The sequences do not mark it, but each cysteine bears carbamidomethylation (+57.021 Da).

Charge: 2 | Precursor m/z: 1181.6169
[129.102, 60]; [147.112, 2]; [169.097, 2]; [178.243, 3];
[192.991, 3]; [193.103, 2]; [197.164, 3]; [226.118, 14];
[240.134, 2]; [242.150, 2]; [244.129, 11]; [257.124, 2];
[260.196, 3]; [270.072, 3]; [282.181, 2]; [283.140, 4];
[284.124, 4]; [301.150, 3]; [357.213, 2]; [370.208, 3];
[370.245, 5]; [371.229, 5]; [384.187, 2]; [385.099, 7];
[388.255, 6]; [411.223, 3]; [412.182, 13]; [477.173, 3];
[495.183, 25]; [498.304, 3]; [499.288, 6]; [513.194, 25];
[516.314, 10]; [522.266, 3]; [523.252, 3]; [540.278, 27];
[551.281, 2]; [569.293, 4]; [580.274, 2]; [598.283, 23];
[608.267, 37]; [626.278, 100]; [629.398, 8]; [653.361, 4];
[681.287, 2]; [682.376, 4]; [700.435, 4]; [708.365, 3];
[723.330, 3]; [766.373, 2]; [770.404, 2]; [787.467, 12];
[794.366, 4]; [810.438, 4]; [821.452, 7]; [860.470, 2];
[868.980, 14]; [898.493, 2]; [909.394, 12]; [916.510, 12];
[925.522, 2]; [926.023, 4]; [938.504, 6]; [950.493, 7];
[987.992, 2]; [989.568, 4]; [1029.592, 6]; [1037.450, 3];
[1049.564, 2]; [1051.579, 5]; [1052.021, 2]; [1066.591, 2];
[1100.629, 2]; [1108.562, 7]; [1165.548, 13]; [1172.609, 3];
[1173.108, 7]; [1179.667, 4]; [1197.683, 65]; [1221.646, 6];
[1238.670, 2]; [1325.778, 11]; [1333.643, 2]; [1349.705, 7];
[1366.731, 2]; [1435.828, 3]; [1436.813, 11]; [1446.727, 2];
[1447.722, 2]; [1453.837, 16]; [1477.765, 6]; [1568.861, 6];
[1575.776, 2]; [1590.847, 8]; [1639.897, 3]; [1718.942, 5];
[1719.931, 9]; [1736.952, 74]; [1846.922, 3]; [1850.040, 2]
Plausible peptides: {"DN(-17.03)GDKIPADQKPAIESALQQLK": "70%"}
Measured neutral mass: 2361.219 Da
Fragment matches: [(129.102, "y1-H2O"), (147.112, "y1"), (169.097, "PA internal"), (242.150, "LQ internal"), (244.129, "DK internal"), (257.124, "QQ internal"), (260.196, "y2"), (270.072, "b3"), (282.181, "IPA internal"), (284.124, "PAD internal"), (301.150, "GDK internal"), (357.213, "DKI internal"), (370.208, "LQQ internal"), (370.245, "y3-H2O"), (371.229, "y3-NH3"), (385.099, "b4"), (388.255, "y3"), (411.223, "PAIE internal"), (412.182, "PADQ internal"), (495.183, "b5-H2O"), (498.304, "y4-H2O"), (499.288, "y4-NH3"), (513.194, "b5"), (516.314, "y4"), (540.278, "PADQK internal"), (569.293, "PAIESA internal"), (598.283, "a6"), (608.267, "b6-H2O"), (626.278, "b6"), (629.398, "y5"), (700.435, "y6"), (723.330, "b7"), (766.373, "a8"), (787.467, "y7"), (794.366, "b8"), (860.470, "y16-NH3++"), (868.980, "y16++"), (898.493, "y8-H2O"), (909.394, "b9"), (916.510, "y8"), (925.522, "y17++"), (926.023, "y17++ isotope"), (987.992, "b19++"), (989.568, "y18++"), (1029.592, "y9"), (1037.450, "b10"), (1052.021, "b20++"), (1066.591, "y20-H2O++"), (1100.629, "y10"), (1108.562, "b21++"), (1165.548, "b11"), (1172.609, "p-H2O++"), (1173.108, "p-NH3++"), (1179.667, "y11-H2O"), (1197.683, "y11"), (1325.778, "y12"), (1333.643, "b13"), (1435.828, "y13-H2O"), (1436.813, "y13-NH3"), (1446.727, "b14"), (1447.722, "b14 isotope"), (1453.837, "y13"), (1568.861, "y14"), (1575.776, "b15"), (1639.897, "y15"), (1718.942, "y16-H2O"), (1719.931, "y16-NH3"), (1736.952, "y16"), (1846.922, "b18"), (1850.040, "y17")]

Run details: Sample source (organism): Prevotella intermedia ATCC 25611 = DSM 20706. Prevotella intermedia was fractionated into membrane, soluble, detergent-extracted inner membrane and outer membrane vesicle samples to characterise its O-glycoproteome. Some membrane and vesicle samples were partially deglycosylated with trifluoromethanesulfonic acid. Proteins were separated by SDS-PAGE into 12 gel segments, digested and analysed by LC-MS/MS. Sample conditions: strain: ATCC 25611. Digestion of the proteins employed trypsin. MS instrument: Orbitrap Fusion Lumos | fragmentation: HCD.